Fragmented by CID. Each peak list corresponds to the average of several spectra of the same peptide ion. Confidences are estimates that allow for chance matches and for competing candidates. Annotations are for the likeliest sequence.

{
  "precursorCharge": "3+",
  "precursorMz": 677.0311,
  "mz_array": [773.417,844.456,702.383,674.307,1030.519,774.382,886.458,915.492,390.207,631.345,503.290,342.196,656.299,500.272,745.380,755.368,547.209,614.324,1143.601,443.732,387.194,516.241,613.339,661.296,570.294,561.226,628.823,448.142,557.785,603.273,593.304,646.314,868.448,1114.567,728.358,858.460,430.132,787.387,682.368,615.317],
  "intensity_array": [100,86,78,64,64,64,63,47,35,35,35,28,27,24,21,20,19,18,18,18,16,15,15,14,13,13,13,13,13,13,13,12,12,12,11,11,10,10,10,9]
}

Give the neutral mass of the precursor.
Applying (m/z − 1.00728) × 3 yields 2028.071 Da.

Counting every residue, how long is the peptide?
Residue count: 19.

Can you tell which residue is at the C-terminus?
That is lysine (K).

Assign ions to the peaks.
y_7 = 773.417, y_8 = 844.456, y_6 = 702.383, b_6 = 674.307, y_10 = 1030.519, b_8 = 886.458, y_9 = 915.492, y_3 = 390.207, y_5 = 631.345, y_4 = 503.290, internal LLD = 342.196, b_6-H2O = 656.299, b_7-H2O = 755.368, y_5-NH3 = 614.324, y_11 = 1143.601, b_4 = 516.241, internal C[+57.0215]ESA = 448.142, b_5 = 603.273, a_6 = 646.314, b_8-H2O = 868.448, b_10 = 1114.567, a_8 = 858.460, y_5-NH3 M+1 = 615.317

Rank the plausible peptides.
LLC[+57.0215]ESAVLLDAAAAQLWGK [firm, 99%]

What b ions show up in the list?
b4, b5, b6, b8 and b10.

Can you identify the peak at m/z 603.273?
Identity of m/z 603.273: b_5 - the first 5 residues (LLCES), charge 1+.

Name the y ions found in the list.
y3, y4, y5, y6, y7, y8, y9, y10 and y11.

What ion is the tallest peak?
m/z 773.417 is due to y_7, that is, the last 7 residues (AAQLWGK), charge 1+.